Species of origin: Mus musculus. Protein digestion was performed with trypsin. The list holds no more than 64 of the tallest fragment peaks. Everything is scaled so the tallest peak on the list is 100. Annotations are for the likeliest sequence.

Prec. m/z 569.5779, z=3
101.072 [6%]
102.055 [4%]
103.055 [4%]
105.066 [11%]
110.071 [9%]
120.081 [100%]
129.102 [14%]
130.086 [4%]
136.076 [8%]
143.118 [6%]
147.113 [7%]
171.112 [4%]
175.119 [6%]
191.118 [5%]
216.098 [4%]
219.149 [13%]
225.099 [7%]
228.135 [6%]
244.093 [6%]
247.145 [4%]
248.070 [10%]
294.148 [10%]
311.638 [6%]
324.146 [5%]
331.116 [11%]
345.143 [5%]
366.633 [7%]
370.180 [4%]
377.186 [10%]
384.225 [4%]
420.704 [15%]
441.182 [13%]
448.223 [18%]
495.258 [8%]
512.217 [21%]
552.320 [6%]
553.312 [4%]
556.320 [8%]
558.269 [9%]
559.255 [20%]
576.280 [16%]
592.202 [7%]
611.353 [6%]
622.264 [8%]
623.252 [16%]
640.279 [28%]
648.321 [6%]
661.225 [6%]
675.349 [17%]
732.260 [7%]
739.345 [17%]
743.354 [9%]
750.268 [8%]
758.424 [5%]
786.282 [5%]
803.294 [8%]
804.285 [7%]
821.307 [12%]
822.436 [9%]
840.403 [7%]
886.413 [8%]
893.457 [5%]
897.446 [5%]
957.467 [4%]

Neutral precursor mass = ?
The calculation (m/z − 1.00728) × 3 returns 1705.712 Da.

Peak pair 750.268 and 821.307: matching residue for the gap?
Gap: 71.039 | Match: alanine (A) | Residue mass: 71.037

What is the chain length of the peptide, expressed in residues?
A total of 15 residues.

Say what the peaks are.
  101.072 imm Q
  102.055 imm E
  120.081 imm F
  129.102 y1-H2O
  130.086 y1-NH3
  147.113 y1
  216.098 int(TN)
  219.149 int(FV-CO)
  228.135 int(VQ)
  244.093 int(NE)
  247.145 int(FV)
  248.070 b2
  294.148 y2
  345.143 int(TNE)
  370.180 y6²⁺
  377.186 y3-CH4SO
  441.182 y3
  448.223 y4-CH4SO
  512.217 y4
  558.269 y10²⁺
  576.280 y5-CH4SO
  592.202 b5
  623.252 y5-NH3
  640.279 y5
  661.225 b6-H2O
  675.349 y6-CH4SO
  732.260 b7-H2O
  739.345 y6
  750.268 b7
  803.294 b8-H2O
  804.285 b8-NH3
  821.307 b8
  886.413 y7
  893.457 y8-CH4SO

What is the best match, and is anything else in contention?
1) SC[+57.0215]TNESAAFVQAM[+15.9949]M[+15.9949]K, probability 99%

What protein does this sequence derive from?
Carnitine O-palmitoyltransferase 1, muscle isoform (Cpt1b, Q924X2), residues 607 to 621.

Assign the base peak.
m/z 120.081 is assigned as imm F, that is, the immonium ion of phenylalanine.

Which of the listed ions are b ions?
b2, b5, b7 and b8.

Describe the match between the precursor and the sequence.
Theoretical m/z = 569.5776, thus error = +0.5 ppm.